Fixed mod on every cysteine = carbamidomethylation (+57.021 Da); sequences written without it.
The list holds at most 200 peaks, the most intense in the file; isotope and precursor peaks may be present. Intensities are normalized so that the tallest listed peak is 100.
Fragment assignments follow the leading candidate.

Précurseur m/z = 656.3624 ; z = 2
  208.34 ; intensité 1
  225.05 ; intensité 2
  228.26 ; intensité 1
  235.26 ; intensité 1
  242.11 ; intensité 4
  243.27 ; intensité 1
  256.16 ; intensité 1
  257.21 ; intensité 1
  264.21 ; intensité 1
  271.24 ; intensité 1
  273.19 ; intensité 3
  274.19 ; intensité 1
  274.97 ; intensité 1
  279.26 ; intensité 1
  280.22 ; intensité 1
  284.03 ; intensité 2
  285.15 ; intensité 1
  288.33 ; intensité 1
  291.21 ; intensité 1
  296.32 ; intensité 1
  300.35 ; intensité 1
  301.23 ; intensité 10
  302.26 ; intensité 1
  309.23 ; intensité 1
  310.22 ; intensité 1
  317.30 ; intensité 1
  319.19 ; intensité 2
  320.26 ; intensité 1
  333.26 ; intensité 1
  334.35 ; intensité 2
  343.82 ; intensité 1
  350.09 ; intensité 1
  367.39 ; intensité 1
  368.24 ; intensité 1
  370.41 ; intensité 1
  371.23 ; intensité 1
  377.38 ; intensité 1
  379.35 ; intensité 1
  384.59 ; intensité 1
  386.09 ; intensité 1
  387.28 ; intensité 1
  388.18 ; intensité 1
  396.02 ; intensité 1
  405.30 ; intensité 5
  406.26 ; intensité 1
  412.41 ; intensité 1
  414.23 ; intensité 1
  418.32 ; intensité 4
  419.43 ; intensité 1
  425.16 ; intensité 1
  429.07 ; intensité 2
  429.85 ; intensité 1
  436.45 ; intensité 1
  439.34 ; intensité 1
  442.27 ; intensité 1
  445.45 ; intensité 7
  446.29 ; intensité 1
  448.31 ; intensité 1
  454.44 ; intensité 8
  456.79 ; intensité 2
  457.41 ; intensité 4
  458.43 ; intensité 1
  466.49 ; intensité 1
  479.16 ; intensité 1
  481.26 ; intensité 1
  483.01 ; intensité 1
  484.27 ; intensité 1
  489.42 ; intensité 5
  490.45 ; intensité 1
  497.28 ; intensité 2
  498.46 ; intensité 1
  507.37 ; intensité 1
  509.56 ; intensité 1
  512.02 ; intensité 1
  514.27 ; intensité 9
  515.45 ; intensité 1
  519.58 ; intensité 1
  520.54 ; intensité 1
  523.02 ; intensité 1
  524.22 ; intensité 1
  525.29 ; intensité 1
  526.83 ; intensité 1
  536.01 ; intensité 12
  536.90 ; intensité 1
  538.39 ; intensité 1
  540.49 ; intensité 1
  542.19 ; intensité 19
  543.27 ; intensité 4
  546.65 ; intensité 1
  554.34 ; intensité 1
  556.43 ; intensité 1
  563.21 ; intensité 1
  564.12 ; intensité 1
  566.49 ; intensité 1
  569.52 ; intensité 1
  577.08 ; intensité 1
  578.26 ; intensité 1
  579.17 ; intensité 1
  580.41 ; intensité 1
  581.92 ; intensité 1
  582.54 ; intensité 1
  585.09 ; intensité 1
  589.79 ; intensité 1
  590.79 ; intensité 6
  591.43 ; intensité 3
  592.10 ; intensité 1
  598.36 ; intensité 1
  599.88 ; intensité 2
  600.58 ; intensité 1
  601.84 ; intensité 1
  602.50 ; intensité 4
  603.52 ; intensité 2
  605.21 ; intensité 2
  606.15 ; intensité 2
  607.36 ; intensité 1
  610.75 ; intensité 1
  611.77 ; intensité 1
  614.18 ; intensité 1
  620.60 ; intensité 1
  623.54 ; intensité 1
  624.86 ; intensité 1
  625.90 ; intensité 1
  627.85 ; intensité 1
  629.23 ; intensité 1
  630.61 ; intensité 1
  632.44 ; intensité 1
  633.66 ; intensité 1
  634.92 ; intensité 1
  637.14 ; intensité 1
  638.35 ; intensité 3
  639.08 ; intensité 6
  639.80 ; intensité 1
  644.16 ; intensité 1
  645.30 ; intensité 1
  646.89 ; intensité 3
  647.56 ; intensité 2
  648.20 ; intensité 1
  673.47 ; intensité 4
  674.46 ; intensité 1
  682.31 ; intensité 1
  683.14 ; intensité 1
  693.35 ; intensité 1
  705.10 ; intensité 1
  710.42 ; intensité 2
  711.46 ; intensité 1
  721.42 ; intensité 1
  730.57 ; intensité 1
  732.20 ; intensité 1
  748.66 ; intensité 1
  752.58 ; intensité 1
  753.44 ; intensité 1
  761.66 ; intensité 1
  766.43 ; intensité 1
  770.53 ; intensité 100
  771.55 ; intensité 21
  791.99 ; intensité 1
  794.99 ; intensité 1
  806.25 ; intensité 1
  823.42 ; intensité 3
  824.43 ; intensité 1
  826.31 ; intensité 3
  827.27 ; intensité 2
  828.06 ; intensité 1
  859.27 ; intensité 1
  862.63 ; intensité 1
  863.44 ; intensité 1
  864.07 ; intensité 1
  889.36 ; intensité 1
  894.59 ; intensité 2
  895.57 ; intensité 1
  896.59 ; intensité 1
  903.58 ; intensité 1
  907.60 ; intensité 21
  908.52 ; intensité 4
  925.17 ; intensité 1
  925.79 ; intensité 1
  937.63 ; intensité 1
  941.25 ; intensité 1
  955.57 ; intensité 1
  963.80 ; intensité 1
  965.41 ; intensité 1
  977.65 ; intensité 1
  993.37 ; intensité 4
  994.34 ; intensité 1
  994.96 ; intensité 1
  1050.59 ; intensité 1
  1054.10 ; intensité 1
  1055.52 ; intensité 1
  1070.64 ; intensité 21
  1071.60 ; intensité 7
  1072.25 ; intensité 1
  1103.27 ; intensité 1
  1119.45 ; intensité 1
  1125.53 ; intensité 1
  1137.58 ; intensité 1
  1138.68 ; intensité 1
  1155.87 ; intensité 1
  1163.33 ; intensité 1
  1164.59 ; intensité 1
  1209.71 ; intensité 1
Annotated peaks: 418.32: y4, 489.42: y5 +A, 602.50: y6 +L, 673.47: y7 +A, 770.53: y8 +P, 907.60: y9 +H, 454.44: y9²⁺, 1070.64: y10 +Y, 536.01: y10²⁺, 599.88: y11²⁺ +Q, 242.11: b2 +IQ, 405.30: b3 +Y, 542.19: b4 +H, 823.42: b7 +PAL, 894.59: b8 +A, 301.23: y3-H2O, 445.45: y9-H2O²⁺, 225.05: b2-NH3, 514.27: a4, 406.26: b3 13C, 419.43: y4 13C, 490.45: y5 13C, 543.27: b4 13C, 603.52: y6 13C, 674.46: y7 13C, 771.55: y8 13C, 824.43: b7 13C, 895.57: b8 13C, 908.52: y9 13C, 1071.60: y10 13C
Suggested sequence: IQYHPALAVGSR
Estimated confidence: high, 99%
Modified residues: none | Matched intensity: 70% | Cleavages seen: 8 of 11 | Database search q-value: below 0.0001 | Stretches of unproven order: V9-R12

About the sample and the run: Organism of origin: Verticillium longisporum. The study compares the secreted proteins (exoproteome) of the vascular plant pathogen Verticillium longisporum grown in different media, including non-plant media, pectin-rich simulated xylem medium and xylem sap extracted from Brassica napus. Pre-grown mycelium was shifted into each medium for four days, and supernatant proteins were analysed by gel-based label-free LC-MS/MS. Proteins were cut into peptides with trypsin. Acquisition: CID on LTQ Orbitrap Velos. The fragment scans are low resolution (about ±0.5 m/z).